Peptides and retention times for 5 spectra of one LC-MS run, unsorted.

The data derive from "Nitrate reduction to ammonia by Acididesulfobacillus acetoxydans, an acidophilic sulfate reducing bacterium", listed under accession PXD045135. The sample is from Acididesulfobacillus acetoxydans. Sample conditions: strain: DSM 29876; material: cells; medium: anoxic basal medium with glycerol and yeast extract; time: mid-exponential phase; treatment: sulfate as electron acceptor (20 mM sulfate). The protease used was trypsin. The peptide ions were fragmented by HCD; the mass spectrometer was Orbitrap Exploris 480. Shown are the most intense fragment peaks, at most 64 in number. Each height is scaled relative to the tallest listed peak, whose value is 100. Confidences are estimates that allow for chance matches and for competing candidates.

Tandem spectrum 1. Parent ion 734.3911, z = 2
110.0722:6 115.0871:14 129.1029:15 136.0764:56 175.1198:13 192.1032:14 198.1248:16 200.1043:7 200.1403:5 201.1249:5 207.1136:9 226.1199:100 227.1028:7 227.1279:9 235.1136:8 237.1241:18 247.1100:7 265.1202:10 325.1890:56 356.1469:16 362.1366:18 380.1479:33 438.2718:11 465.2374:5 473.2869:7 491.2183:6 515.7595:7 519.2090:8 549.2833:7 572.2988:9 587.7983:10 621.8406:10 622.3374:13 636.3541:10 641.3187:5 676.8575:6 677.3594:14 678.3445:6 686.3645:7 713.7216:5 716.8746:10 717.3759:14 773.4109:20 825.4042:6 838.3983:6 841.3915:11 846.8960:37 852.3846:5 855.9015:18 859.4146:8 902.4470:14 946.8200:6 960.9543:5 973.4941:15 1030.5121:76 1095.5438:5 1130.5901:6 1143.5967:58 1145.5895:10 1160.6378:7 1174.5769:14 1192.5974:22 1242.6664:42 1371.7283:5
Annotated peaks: y1 +R 175.1198; y4 +QVA 473.2869; y5 +Y 636.3541; y6 +H 773.4109; y7 +E 902.4470; y8 +A 973.4941; y9 +G 1030.5121; y9 2+ 515.7595; y10 +L 1143.5967; y10 2+ 572.2988; y11 +V 1242.6664; y11 2+ 621.8406; b2 +PQ 226.1199; b3 +V 325.1890; b4 +L 438.2718; y12-H2O 2+ 676.8575; b7-H2O 677.3594; b7-NH3 678.3445; a2 198.1248; imm(H) 110.0722; imm(Y) 136.0764; y11 2+ isotope 622.3374
Top candidate: PQVLGAEHYQVAR, probability 0.99
RT (min): 23.1

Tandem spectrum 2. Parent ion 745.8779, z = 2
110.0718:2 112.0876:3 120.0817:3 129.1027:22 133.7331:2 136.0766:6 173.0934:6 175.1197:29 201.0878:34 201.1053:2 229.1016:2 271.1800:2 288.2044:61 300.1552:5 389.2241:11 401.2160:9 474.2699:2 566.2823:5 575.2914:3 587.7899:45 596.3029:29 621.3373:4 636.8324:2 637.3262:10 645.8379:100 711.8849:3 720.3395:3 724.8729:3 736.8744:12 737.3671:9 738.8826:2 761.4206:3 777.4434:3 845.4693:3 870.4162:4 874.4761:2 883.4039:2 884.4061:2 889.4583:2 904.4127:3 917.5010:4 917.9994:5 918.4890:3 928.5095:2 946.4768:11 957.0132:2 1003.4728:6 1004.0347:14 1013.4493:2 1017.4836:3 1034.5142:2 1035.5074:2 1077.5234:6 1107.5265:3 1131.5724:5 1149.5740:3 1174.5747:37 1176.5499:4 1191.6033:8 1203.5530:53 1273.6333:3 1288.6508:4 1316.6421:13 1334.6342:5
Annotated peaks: y1 +R 175.1197; y2 +L 288.2044; y4 +GE 474.2699; y5 +F 621.3373; y6 +R 777.4434; y6 2+ 389.2241; y10 1191.6033; y10 2+ 596.3029; y11 2+ +V 645.8379; b2 +AE 201.0878; b3 +V 300.1552; b8 870.4162; b9 +F 1017.4836; b11 +GE 1203.5530; b12 +L 1316.6421; y2-NH3 271.1800; y7-NH3 889.4583; y8-NH3 946.4768; y9-NH3 1077.5234; y10-NH3 1174.5747; y10-NH3 2+ 587.7899; y11-NH3 1273.6333; y11-H2O 2+ 636.8324; y11-NH3 2+ 637.3262; a2 173.0934; precursor-H2O 2+ 736.8744; precursor-NH3 2+ 737.3671; int PM-CO 201.1053; int PM 229.1016; imm(R-NH3) 112.0876; imm(F) 120.0817
Top candidate: AEVPMGERFGELR, probability 0.99
RT (min): 30.0

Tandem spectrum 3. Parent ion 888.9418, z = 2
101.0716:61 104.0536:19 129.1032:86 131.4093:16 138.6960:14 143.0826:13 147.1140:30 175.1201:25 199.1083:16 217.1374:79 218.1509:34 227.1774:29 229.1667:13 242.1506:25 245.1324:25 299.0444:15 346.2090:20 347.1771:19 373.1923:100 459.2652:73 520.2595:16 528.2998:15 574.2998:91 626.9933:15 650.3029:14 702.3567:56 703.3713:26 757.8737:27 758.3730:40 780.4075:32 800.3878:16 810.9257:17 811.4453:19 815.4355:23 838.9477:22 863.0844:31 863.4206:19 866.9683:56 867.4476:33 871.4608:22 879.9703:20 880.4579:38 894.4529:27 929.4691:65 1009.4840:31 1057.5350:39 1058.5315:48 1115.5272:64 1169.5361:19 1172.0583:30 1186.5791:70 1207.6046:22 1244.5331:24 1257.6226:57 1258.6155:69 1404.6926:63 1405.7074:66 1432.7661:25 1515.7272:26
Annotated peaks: y4 459.2652; y5 +N[+0.9840] 574.2998; y6 +Q 702.3567; y7 +L 815.4355; y8 +N 929.4691; y9 +Q 1057.5350; y10 +E 1186.5791; y11 +A 1257.6226; y12 +F 1404.6926; b2 +MI 245.1324; b3 +Q 373.1923; b4 +F 520.2595; y10-NH3 1169.5361; y13-NH3 1515.7272; y13-H2O 2+ 757.8737; y13-NH3 2+ 758.3730; a2 217.1374; int IQ 242.1506; imm(Q) 101.0716; imm(M) 104.0536; y9 isotope 1058.5315; y11 isotope 1258.6155; y12 isotope 1405.7074
Top candidate: MIQFAEQNLQN[+0.9840]GNRL, probability 0.98
RT (min): 28.2

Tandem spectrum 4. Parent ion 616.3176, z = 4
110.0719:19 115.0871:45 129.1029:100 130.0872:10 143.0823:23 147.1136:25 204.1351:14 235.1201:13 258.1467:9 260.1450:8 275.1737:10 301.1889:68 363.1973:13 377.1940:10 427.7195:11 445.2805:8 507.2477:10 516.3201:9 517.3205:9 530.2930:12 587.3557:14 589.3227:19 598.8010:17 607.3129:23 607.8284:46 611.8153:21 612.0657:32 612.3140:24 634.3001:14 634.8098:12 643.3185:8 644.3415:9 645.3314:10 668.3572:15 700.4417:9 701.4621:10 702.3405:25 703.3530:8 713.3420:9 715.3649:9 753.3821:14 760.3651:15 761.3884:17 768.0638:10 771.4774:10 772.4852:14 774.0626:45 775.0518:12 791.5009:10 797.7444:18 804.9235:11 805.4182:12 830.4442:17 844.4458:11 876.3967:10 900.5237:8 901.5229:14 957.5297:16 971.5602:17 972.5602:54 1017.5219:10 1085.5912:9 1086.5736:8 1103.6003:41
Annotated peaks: y1 +K 147.1136; y2 +G 204.1351; y3 +P 301.1889; y6 +GAT 530.2930; y7 +N[+0.9840] 645.3314; y8 +G 702.3405; y9 +K 830.4442; y12 2+ +PHI 589.3227; y14 2+ +SA 668.3572; y15 2+ +W 761.3884; y16 2+ +S 804.9235; y22 3+ 774.0626; y23 3+ +A 797.7444; b2 +AA 143.0823; b7 753.3821; b7 2+ 377.1940; b8 2+ +T 427.7195; b12 2+ 643.3185; b14 2+ +PH 760.3651; b14 3+ 507.2477; y1-H2O 129.1029; y1-NH3 130.0872; b12-H2O 2+ 634.3001; a2 115.0871; precursor-H2O 4+ 611.8153; precursor-NH3 4+ 612.0657; int PH 235.1201; imm(H) 110.0719; precursor-NH3 4+ isotope 612.3140; y16 2+ isotope 805.4182
Top candidate: AAGYRPHTSWSAPHIKGN[+0.9840]GATPGK, probability 0.95
RT (min): 13.2

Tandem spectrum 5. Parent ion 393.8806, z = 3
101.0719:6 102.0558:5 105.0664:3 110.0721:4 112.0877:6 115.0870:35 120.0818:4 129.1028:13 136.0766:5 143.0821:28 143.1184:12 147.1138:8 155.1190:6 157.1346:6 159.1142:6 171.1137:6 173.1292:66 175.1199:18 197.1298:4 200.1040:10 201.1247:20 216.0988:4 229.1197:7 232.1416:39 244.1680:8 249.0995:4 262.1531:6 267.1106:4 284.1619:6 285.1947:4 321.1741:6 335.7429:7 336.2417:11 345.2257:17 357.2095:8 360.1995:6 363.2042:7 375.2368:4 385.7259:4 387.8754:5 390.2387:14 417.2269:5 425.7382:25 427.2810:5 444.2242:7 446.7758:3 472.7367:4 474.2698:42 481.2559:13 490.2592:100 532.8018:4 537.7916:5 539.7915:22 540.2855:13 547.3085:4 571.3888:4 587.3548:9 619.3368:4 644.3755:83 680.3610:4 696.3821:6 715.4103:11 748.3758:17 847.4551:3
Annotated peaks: y1 +R 175.1199; y2 +G 232.1416; y4 +PD 444.2242; y6 2+ +IR 357.2095; y7 2+ +H 425.7382; y7 3+ 284.1619; y8 2+ +E 490.2592; y9 2+ +V 539.7915; b2 +TV 201.1247; y6-NH3 696.3821; y7-NH3 2+ 417.2269; y8-H2O 2+ 481.2559; b6-NH3 2+ 360.1995; a2 173.1292; precursor-H2O 3+ 387.8754; int VE 229.1197; int EH-H2O 249.0995; int EH 267.1106; imm(E) 102.0558; imm(H) 110.0721; imm(R-NH3) 112.0877
Top candidate: TVEHIRPDGR, probability 0.99
RT (min): 13.5